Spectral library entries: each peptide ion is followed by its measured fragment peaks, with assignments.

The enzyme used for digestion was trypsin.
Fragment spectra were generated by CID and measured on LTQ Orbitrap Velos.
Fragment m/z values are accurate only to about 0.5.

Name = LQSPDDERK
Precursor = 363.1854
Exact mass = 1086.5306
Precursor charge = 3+
> 541.28 2.1 "b5"
> 501.02 1.4
> 487.84 13.8 "y8^2"
> 479.82 12.6
> 479.09 32.6
> 470.83 2.3
> 470.02 6.1
> 452.27 2.2
> 451.37 94.2
> 442.38 1.7
> 432.30 1.1
> 424.63 1.6
> 423.84 100.0 "y7^2"
> 414.84 6.4
> 393.82 5.5
> 380.32 4.7 "y6^2"
> 354.33 6.9
> 353.54 4.6
> 352.24 1.1
> 351.60 12.2
> 347.88 1.3
> 346.04 2.5
> 345.19 3.8
> 344.30 3.2
> 341.45 1.4
> 334.37 1.2
> 331.58 2.2 "y5^2"
> 329.26 1.6
> 319.27 1.1
> 303.22 2.0
> 300.03 1.1
> 274.20 12.1 "y4^2"
> 243.11 1.1
> 242.11 9.3 "b2"
> 225.12 4.1 "b2-17"
> 216.54 3.5
> 207.73 5.4
> 187.06 5.9
> 159.09 9.4
> 152.13 1.3
> 131.09 2.1
> 123.10 1.1
END
ID confidence: secure, 99%

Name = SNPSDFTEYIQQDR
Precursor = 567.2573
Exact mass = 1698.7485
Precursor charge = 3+
> 1154.48 2.5 "b10"
> 1042.39 7.7 "b9 M+1"
> 1041.35 15.5 "b9"
> 1024.42 2.6 "b9-17"
> 953.46 2.8
> 879.35 6.6 "b8 M+1"
> 878.35 20.1 "b8"
> 861.46 2.7
> 860.28 4.0
> 857.52 3.8
> 840.35 3.5
> 823.46 3.6 "y6 M+1"
> 822.45 9.6 "y6"
> 750.94 9.0
> 750.06 100.0 "y12^2"
> 741.95 4.7
> 741.11 11.7 "y12-18^2"
> 736.61 2.7
> 735.77 3.6
> 732.52 3.6
> 731.28 3.1 "b7-18"
> 728.57 3.9
> 705.98 6.4
> 679.59 3.4
> 660.41 5.6 "y5 M+1"
> 659.40 18.9 "y5"
> 649.34 2.9 "b6 M+1"
> 648.29 8.3 "b6"
> 642.37 4.0
> 641.68 2.5
> 600.52 2.9 "y9^2"
> 577.93 6.7
> 558.79 3.9
> 558.07 12.0
> 555.82 5.9
> 550.14 5.9
> 549.22 7.2
> 547.26 13.4 "y4 M+1"
> 546.26 56.6 "y4"
> 535.54 2.9
> 534.66 2.7
> 530.25 2.4 "y4-17 M+1"
> 529.28 5.8 "y4-17"
> 528.12 2.4
> 526.91 8.1 "y8^2"
> 521.41 7.8
> 518.28 2.5
> 512.43 3.1
> 507.36 2.8
> 501.35 6.0
> 500.44 4.0
> 477.40 2.6
> 476.39 4.1 "y7^2"
> 442.88 4.9
> 430.81 6.7
> 419.27 3.8 "y3 M+1"
> 418.18 22.5 "y3"
> 411.89 15.1 "y6^2"
> 403.31 2.8
> 330.28 5.8
> 290.13 6.0 "y2"
> 264.82 2.6
> 249.22 2.4
> 202.01 5.9 "b2"
END
ID confidence: secure, 99%

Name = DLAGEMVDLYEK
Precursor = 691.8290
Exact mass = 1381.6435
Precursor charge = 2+
> 1237.56 4.3 "b11 M+1"
> 1236.53 10.7 "b11"
> 1155.54 16.8 "y10 M+1"
> 1154.44 54.7 "y10"
> 1108.47 4.5 "b10 M+1"
> 1107.44 14.6 "b10"
> 1084.43 21.6 "y9 M+1"
> 1083.41 77.4 "y9"
> 1027.42 10.6 "y8 M+1"
> 1026.47 24.2 "y8"
> 945.36 7.0 "b9 M+1"
> 944.42 17.7 "b9"
> 926.40 4.5 "b9-18"
> 898.39 21.0 "y7 M+1"
> 897.35 100.0 "y7"
> 879.23 4.3
> 831.28 9.4 "b8"
> 801.63 9.0
> 797.41 7.1
> 767.35 10.8 "y6 M+1"
> 766.34 63.4 "y6"
> 717.29 4.5 "b7 M+1"
> 716.28 19.7 "b7"
> 683.43 4.6
> 682.60 13.0 "prec-18^2"
> 680.00 7.2
> 675.27 10.4
> 674.32 24.6
> 673.49 19.0
> 671.31 5.3
> 670.44 6.0
> 669.53 4.7
> 668.28 11.7 "y5 M+1"
> 667.26 63.7 "y5"
> 657.53 4.5
> 656.44 4.6
> 650.38 9.4
> 640.26 4.4
> 617.23 19.3 "b6"
> 599.29 5.0 "b6-18"
> 591.59 5.4
> 585.20 4.5
> 578.30 10.4
> 577.64 33.9 "y10^2"
> 569.41 4.4
> 568.56 5.4
> 552.23 13.6 "y4"
> 528.27 4.7
> 486.17 25.3 "b5"
> 468.05 6.5 "b5-18"
> 463.29 5.2
> 462.22 6.3
> 458.22 7.4 "a5"
> 457.20 5.2
> 456.23 8.2
> 440.14 9.3 "y3 M+1"
> 439.16 25.3 "y3"
> 374.18 5.7
> 357.13 5.1 "b4"
> 300.07 14.0 "b3"
> 276.14 4.7 "y2"
> 258.04 4.5 "y2-18"
> 228.98 20.0 "b2"
> 200.97 9.9 "a2"
END
ID confidence: secure, 99%